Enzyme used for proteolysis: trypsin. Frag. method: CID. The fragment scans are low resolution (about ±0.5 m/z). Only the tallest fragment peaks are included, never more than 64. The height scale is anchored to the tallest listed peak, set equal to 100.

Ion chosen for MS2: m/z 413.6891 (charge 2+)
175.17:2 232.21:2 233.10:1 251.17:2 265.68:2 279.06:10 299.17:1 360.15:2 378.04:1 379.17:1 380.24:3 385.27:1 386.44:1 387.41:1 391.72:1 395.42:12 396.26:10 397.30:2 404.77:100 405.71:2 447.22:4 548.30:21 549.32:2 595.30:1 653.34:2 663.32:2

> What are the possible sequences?
YDTSQGR, firm

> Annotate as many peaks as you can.
y1+ = 175.17 | a2+ = 251.17 | b2+ = 279.06 | b3+ = 380.24 | precursor-H2O++ = 404.77 | y4+ = 447.22 | y5+ = 548.30 | y5+ isotope = 549.32 | b5+ = 595.30